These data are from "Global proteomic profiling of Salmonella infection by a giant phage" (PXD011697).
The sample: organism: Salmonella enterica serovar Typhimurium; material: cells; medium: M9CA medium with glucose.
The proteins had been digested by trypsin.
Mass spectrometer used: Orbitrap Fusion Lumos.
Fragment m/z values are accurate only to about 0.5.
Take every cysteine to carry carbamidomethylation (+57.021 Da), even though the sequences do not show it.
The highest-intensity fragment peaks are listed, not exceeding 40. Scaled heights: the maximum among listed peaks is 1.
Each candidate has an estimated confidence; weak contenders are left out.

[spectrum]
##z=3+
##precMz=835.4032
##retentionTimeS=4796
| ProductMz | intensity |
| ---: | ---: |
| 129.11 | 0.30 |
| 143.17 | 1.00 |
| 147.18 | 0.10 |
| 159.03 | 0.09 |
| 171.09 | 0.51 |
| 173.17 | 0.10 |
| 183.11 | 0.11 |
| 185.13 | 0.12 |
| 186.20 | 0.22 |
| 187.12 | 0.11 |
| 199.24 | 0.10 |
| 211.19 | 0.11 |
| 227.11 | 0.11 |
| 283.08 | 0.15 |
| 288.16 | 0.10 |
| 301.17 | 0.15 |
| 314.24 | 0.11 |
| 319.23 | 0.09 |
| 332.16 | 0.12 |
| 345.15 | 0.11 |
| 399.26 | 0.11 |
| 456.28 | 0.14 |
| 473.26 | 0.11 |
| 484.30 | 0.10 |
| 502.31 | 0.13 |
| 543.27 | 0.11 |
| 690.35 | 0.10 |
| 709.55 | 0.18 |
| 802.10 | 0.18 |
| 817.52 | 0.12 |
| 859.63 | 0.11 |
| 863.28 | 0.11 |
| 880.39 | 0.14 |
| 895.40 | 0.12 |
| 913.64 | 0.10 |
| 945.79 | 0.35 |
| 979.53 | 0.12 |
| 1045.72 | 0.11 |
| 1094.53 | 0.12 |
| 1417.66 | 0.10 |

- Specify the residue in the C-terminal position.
  K (lysine).

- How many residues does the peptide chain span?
  It has 23 residues.

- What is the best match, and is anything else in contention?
  GIEDSLTADGKPLLDVW[Trp->Kynurenin]M[Oxidation]SHGDK, 90%

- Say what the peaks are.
  129.11 [y1-H2O], 143.17 [a2], 147.18 [y1], 171.09 [b2], 301.17 [y3-H2O], 319.23 [y3], 456.28 [y4], 473.26 [y12³⁺], 484.30 [b5-H2O], 502.31 [b5], 543.27 [y5], 690.35 [y6], 709.55 [y12²⁺], 802.10 [y14²⁺], 859.63 [y15²⁺], 880.39 [y7], 895.40 [y16²⁺], 945.79 [y17²⁺], 979.53 [y8], 1045.72 [y19²⁺], 1094.53 [y9], 1417.66 [y12]

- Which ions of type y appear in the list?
  y1, y3, y4, y5, y6, y7, y8, y9, y12, y14, y15, y16, y17 and y19.

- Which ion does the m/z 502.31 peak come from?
  mz=502.31; ion=b5; description=the first 5 residues (GIEDS), charge 1+

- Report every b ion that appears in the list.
  b2 and b5.